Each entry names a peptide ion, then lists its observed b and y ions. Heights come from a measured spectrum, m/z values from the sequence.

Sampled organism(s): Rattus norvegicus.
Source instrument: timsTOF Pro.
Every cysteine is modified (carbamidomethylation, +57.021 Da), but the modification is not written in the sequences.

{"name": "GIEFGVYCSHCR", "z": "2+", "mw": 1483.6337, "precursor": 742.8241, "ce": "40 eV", "mzs": [1038.424, 981.403, 882.335, 766.377, 719.271], "intensities": [88, 50, 100, 43, 49], "label": ["y8", "y7", "y6", "b7", "y5"]}

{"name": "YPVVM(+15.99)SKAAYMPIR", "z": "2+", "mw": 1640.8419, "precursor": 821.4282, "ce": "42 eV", "mzs": [963.497, 821.434, 821.423, 693.328, 679.360, 606.296, 288.203], "intensities": [16, 100, 60, 16, 14, 12, 27], "label": ["b9", "y7", "b7", "b6", "y5", "b5", "y2"]}

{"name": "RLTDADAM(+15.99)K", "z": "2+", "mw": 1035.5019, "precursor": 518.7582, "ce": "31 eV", "mzs": [890.404, 880.408, 767.324, 743.368, 672.331, 557.304, 551.249, 486.267, 480.212, 365.185, 294.148], "intensities": [10, 7, 4, 55, 100, 21, 16, 29, 6, 8, 14], "label": ["b8", "y8", "y7", "b7", "b6", "b5", "y5", "b4", "y4", "y3", "y2"]}

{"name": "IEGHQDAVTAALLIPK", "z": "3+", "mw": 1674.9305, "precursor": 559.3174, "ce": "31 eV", "mzs": [1093.527, 1022.490, 850.405, 826.540, 781.930, 751.337, 725.492, 680.300, 654.455, 583.418, 565.273, 547.267, 511.749, 476.230, 470.334, 413.773, 357.250, 244.166, 243.134], "intensities": [15, 43, 86, 47, 37, 100, 20, 74, 79, 24, 36, 53, 31, 38, 17, 46, 50, 70, 40], "label": ["b11", "b10", "b8", "y8", "y15²⁺", "b7", "y7", "b6", "y6", "y5", "b5", "b11²⁺", "b10²⁺", "b9²⁺", "y4", "y8²⁺", "y3", "y2", "b2"]}